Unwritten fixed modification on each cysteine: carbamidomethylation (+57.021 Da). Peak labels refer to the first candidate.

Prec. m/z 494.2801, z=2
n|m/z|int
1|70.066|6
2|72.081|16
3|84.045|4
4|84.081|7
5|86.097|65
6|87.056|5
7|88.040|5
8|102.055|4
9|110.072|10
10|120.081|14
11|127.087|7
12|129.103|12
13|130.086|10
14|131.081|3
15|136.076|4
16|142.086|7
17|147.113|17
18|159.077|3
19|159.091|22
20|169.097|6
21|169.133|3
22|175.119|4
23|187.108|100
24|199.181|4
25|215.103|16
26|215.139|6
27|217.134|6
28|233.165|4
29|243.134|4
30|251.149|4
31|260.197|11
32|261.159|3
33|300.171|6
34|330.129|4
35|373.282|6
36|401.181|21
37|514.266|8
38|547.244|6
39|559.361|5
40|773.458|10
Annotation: immonium V (72.081) | immonium K-NH3 (84.081) | immonium L/I (86.097) | a1 (88.040) | y1-H2O (129.103) | y1-NH3 (130.086) | y1 (147.113) | immonium W (159.091) | a2 (187.108) | b2 (215.103) | y2 (260.197) | WL internal (300.171) | b3 (330.129) | y3 (373.282) | DVW internal (401.181) | DVWL internal (514.266) | y4 (559.361) | y6 (773.458)
Peptide matches:
* DVDVWLLK, probability 0.99
Elemental formula: C47H74N10O13 | Bond coverage: 6 of 7 | Protein: Putative pyridoxamine 5'-phosphate oxidase (F57B9.1, Q20939) | Location: 215-222 | Order taken from the database: D1-V2

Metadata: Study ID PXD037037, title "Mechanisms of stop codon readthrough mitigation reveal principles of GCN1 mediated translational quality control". The study covers Caenorhabditis elegans and Homo sapiens. The proteins had been digested by trypsin. MS2 spectra: HCD, acquired on Q Exactive HF.